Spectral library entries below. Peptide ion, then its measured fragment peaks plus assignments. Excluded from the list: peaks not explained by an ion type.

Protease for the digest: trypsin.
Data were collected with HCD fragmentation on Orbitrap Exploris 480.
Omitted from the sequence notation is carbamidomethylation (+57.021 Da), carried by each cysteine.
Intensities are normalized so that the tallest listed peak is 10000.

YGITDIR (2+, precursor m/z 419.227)
• 136.08: 10000 immonium Y
• 175.12: 9652 y1
• 288.20: 5652 y2
• 674.38: 5224 y6
• 504.28: 1977 y4
• 617.36: 1148 y5
• 158.09: 1095 y1-17
• 221.09: 851 b2
• 112.09: 808 immonium R-17
• 403.23: 557 y3
Confidence: 99%

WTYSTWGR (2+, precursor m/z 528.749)
• 769.36: 10000 y6
• 159.09: 9038 immonium W
• 870.41: 5703 y7
• 606.30: 5493 y5
• 136.08: 2096 immonium Y
• 519.27: 1794 y4
• 418.22: 1582 y3
• 288.13: 1471 b2
• 175.12: 1466 y1
• 260.14: 1423 y4^2+
• 232.14: 1216 y2
• 270.12: 828 b2-18
• 401.19: 608 y3-17
• 751.35: 549 y6-18
• 852.40: 542 y7-18
• 752.34: 396 y6-17
• 158.09: 375 y1-17
Confidence: 99%

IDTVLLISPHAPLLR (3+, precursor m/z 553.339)
• 199.18: 10000 internal-LL-28
• 890.52: 9883 y8
• 803.49: 9434 y7
• 201.12: 7896 a2
• 1003.60: 6333 y9
• 229.12: 6035 b2
• 402.25: 5796 y7^2+
• 227.18: 5205 internal-LL
• 353.72: 5195 y6^2+
• 498.34: 4893 y4
• 175.12: 4175 y1
• 569.38: 4023 y5
• 314.21: 3025 internal-TVL
• 445.76: 2944 y8^2+
• 1116.69: 2842 y10
• 298.14: 2678 internal-DTV-18
• 429.23: 2576 b4
• 312.16: 2520 b3-18
• 615.89: 2375 y11^2+ 13C
• 615.39: 2297 y11^2+
• 706.44: 2166 y6
• 316.15: 2120 internal-DTV
• 330.17: 1846 b3
• 558.85: 1703 y10^2+
• 502.31: 1700 y9^2+
• 213.16: 1626 internal-VL
• 110.07: 1525 immonium H
• 185.17: 1449 internal-VL-28
• 235.12: 1378 internal-PH
• 427.29: 1229 internal-TVLL
• 411.22: 1202 b4-18
• 217.08: 1135 internal-DT
• 209.10: 1100 internal-HA
• 1229.77: 1088 y11
• 524.31: 1039 b5-18
• 542.32: 939 b5
• 112.09: 673 immonium R-17
Confidence: 99%